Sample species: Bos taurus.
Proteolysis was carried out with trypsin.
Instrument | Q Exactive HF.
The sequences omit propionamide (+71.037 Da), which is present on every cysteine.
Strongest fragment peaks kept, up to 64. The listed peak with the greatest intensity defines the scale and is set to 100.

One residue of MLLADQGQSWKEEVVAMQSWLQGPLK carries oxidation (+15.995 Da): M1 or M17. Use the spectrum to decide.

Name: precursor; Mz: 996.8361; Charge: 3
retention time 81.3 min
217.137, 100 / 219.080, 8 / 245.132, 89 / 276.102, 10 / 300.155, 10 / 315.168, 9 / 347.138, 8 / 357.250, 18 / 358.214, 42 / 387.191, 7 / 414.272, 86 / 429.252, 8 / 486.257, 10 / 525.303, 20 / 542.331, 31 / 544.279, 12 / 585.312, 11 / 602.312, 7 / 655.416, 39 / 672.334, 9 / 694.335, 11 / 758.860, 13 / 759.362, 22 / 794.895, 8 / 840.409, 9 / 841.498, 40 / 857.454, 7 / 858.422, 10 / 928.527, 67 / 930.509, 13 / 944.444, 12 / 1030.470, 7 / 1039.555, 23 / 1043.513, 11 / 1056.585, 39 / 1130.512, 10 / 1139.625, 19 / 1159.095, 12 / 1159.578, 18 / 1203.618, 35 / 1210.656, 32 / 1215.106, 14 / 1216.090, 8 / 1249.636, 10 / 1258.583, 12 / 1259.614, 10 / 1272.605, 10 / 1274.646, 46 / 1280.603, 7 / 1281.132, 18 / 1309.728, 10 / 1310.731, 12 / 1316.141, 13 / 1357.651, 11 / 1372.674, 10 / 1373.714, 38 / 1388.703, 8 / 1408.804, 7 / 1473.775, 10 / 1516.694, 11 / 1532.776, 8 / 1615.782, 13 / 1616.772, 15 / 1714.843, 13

There is a fit between b2 at 245.132, b3 at 358.214 and y11 at 1274.646 and M17, and none between b2 at 245.132, b3 at 358.214 and y11 at 1274.646 and M1. It sits on M17: MLLADQGQSWKEEVVAM[+15.9949]QSWLQGPLK.

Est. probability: 99%
What each peak is: 217.137 [a2]; 219.080 [internal-AM[+15.9949]]; 245.132 [b2]; 276.102 [internal-M[+15.9949]Q]; 300.155 [internal-LAD]; 347.138 [internal-AM[+15.9949]Q]; 357.250 [y3]; 358.214 [b3]; 414.272 [y4]; 429.252 [b4]; 486.257 [internal-KEEV]; 525.303 [y5-NH3]; 542.331 [y5]; 544.279 [b5]; 602.312 [y10++]; 655.416 [y6]; 672.334 [b6]; 694.335 [b12++]; 758.860 [b13++]; 759.362 [b13++ isotope]; 841.498 [y7]; 928.527 [y8]; 944.444 [b9]; 1039.555 [y9-NH3]; 1056.585 [y9]; 1130.512 [b10]; 1139.625 [y10-CH4SO]; 1159.095 [y20++]; 1203.618 [y10]; 1210.656 [y11-CH4SO]; 1215.106 [b21-H2O++]; 1274.646 [y11]; 1309.728 [y12-CH4SO]; 1310.731 [y12-CH4SO isotope]; 1316.141 [y23++]; 1372.674 [y24++]; 1373.714 [y12]; 1516.694 [b13]; 1615.782 [b14]; 1616.772 [b14 isotope]; 1714.843 [b15]